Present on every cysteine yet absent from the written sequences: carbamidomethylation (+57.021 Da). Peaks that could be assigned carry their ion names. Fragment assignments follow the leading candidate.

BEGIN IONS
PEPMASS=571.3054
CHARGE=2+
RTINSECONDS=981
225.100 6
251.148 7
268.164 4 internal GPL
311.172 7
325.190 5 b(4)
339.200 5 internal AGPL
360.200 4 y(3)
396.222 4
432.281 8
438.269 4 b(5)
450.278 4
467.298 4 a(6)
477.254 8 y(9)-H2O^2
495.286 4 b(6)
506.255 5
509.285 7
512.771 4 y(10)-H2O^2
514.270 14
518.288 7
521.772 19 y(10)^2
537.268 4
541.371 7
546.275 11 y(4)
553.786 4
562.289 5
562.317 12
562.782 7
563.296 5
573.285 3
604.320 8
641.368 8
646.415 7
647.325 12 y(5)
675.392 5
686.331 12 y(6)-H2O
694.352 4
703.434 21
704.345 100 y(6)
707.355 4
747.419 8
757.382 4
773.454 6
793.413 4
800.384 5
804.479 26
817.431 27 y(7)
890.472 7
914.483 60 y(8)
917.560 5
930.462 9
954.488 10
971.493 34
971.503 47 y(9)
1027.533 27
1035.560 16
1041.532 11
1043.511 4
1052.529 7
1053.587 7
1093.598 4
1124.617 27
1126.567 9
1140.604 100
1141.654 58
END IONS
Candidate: VAGPLGTWNAR, very high, 99%
PTMs: none
Elemental formula: C51H80N16O14
Protein: Outer membrane autotransporter barrel domain protein (Amuc_0687, B2UPY9)
Protein positions: 984-994
Taxon: Akkermansia muciniphila
Residues the ladder does not order: N9-R11

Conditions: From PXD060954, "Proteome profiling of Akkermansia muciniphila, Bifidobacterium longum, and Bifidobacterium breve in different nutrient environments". Taxon: Akkermansia muciniphila ATCC BAA-835. The digesting enzyme was trypsin. These spectra were measured on timsTOF Pro.